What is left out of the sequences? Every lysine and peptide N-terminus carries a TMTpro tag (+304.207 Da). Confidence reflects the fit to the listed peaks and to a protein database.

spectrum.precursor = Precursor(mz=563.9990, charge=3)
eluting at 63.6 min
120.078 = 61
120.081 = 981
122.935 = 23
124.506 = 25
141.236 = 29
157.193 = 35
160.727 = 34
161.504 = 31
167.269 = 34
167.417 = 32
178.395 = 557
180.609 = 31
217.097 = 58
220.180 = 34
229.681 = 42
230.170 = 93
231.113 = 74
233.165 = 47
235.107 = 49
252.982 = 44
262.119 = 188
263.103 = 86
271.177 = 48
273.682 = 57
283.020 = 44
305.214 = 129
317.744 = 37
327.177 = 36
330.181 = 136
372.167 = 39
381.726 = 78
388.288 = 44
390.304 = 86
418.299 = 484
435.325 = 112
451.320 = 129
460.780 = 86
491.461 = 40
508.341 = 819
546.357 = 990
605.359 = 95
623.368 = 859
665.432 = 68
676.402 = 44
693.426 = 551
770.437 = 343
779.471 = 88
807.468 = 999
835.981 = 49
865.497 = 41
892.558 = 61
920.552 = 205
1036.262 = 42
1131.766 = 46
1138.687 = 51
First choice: LQFNLFDGK
Confidence: very high, 99%
PTMs: only the fixed ones
Molecular formula: C67[13C]14H126N14[15N]4O20
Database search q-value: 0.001
Protein match: Maintenance of telomere capping protein 1 (MTC1, P47018)
Position in protein: 286-294
Species: Saccharomyces cerevisiae
Precursor neutral mass: 1688.975 Da
Assignments: 120.081: imm(F), 235.107: FD-CO internal, 262.119: FN internal, 263.103: FD internal, 305.214: cleaved tag, 390.304: a1, 418.299: b1, 451.320: y1, 508.341: y2, 546.357: b2, 605.359: y3-H2O, 623.368: y3, 665.432: a3, 676.402: b3-NH3, 693.426: b3, 770.437: y4, 779.471: a4, 807.468: b4, 892.558: a5, 920.552: b5

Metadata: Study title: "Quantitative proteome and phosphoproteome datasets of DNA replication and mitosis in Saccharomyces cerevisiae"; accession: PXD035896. The sample material stems from Saccharomyces cerevisiae. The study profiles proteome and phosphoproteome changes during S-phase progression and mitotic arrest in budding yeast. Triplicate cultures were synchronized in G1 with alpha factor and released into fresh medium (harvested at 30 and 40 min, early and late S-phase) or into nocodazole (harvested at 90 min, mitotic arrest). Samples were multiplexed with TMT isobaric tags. The sample: strain: W303; material: cells; genotype: wild type; medium: YEPD (yeast extract, peptone, glucose); method: TMT isobaric labelling. Proteolysis: trypsin. Dissociation method: HCD.